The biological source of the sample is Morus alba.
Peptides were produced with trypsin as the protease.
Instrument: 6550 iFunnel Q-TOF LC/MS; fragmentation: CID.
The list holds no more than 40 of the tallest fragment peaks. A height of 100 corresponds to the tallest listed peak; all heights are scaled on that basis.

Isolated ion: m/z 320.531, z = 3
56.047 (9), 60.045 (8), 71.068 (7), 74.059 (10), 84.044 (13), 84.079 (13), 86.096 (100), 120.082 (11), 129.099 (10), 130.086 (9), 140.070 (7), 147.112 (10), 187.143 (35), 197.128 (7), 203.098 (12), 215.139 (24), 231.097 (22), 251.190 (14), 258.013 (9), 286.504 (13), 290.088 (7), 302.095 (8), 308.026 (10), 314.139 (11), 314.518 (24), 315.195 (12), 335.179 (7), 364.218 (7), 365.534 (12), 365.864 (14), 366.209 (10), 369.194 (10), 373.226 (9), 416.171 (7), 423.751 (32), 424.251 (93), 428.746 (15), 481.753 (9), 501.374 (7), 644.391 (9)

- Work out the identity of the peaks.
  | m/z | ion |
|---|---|
| 147.112 | y1 |
| 74.059 | y1²⁺ |
| 187.143 | y3²⁺ |
| 501.374 | y4 |
| 251.190 | y4²⁺ |
| 373.226 | y6²⁺ |
| 215.139 | b2 |
| 130.086 | y1-NH3 |
| 364.218 | y6-H2O²⁺ |
| 197.128 | b2-H2O |
| 84.044 | imm E-H2O |
| 84.079 | imm K-NH3 |
| 86.096 | imm L/I |

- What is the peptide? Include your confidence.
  {"TIDEKILK": 0.85, "something else": 0.15}